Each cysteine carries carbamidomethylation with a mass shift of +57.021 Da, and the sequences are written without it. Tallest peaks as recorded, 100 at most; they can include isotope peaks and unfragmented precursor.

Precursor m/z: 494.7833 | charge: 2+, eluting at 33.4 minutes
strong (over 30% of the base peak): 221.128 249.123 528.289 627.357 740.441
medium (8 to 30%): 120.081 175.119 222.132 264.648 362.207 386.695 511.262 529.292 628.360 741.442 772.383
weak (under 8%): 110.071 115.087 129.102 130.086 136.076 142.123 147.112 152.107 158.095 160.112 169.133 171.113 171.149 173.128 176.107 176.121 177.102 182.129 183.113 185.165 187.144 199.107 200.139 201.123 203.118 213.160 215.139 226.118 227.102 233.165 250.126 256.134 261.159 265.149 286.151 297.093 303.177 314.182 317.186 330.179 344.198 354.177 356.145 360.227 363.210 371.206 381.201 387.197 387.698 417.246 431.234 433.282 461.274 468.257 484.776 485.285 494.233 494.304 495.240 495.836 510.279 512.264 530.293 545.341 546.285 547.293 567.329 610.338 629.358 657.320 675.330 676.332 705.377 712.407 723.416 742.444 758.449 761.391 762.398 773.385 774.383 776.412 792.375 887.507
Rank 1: TFIVPQQR, probability 99%
Modifications: none
Molecular formula: C45H73N13O12
Calculated mass: 987.5502 Da
Precursor error: +1.9 ppm
Bond coverage: 7 of 7
Source protein: Angiopoietin-related protein 2 (ANGPTL2, Q9UKU9)
Species: Homo sapiens
Observed mass: 987.552 Da
Peak annotations: 528.29: y4; 221.13: a2; 740.44: y6; 249.12: b2; 627.36: y5; 741.44: y6 M+1; 529.29: y4 M+1; 362.21: b3; 628.36: y5 M+1; 511.26: y4-NH3; 120.08: immonium F; 222.13: a2 M+1; 264.65: y4(2+); 175.12: y1; 250.13: b2 M+1; 185.17: int. IV-CO; 742.44: y6 M+2; 363.21: b3 M+1; 226.12: int. PQ; 261.16: int. FI; 286.15: y2-NH3; 354.18: int. PQQ; 233.17: int. FI-CO; 303.18: y2; 213.16: int. IV; 512.26: y4-NH3 M+1; 431.23: y3; 265.15: y4(2+) M+1; 530.29: y4 M+2; 344.20: b3-H2O; 629.36: y5 M+2; 887.51: y7; 510.28: y4-H2O; 461.27: b4; 723.42: y6-NH3; 314.18: y5(2+); 176.12: y1 M+1; 360.23: int. FIV; 433.28: a4; 256.13: y4-NH3(2+)

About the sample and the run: Sample origin: Homo sapiens. Fragmentation was carried out by HCD.